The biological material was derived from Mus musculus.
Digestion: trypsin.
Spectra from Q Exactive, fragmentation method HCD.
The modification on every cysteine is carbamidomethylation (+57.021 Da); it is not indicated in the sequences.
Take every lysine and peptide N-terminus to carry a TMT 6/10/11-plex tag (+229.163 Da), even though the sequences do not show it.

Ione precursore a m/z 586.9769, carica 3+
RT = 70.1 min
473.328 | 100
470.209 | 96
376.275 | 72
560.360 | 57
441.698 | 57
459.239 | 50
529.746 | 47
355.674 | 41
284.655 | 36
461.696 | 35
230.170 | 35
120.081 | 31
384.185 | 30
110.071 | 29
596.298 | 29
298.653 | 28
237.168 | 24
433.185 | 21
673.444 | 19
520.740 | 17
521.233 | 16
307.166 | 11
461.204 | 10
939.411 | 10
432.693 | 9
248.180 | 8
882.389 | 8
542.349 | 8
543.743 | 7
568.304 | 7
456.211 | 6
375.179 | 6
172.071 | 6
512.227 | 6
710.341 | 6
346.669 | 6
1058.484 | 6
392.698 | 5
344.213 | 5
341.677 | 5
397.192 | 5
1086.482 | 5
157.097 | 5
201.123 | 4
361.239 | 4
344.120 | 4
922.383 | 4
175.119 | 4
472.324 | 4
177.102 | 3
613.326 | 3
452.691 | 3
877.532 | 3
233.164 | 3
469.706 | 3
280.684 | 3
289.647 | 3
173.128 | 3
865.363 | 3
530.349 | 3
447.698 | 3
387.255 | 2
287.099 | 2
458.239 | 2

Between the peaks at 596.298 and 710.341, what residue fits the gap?
The match is asparagine (N): gap 114.043, residue mass 114.043.

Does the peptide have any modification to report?
No modifications to list.

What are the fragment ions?
110.071 = immonium H, 120.081 = immonium F, 172.071 = int NG, 173.128 = int IS-CO, 201.123 = int IS, 230.170 = intact tag, 237.168 = y2++, 280.684 = y3++, 287.099 = int NGD, 289.647 = b3-H2O++, 298.653 = b3++, 344.120 = int NGDG, 344.213 = b1, 346.669 = b4-H2O++, 355.674 = b4++, 375.179 = b5-H2O++, 376.275 = y1, 384.185 = b5++, 432.693 = b6-H2O++, 433.185 = b6-NH3++, 441.698 = b6++, 459.239 = b2, 461.204 = b7-H2O++, 461.696 = b7-NH3++, 470.209 = b7++, 473.328 = y2, 542.349 = y3-H2O, 543.743 = b8++, 560.360 = y3, 568.304 = a3, 596.298 = b3, 673.444 = y4, 710.341 = b4, 865.363 = b6-NH3, 877.532 = y6, 882.389 = b6, 922.383 = b7-NH3, 939.411 = b7, 1058.484 = a8, 1086.482 = b8

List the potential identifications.
NDHNGDGFISPK (confident)

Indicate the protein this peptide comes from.
Peptidyl-prolyl cis-trans isomerase FKBP7 (Fkbp7, O54998), residues 197 to 208.

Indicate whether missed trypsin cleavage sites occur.
No missed cleavages.

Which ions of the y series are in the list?
y1, y2, y3, y4 and y6.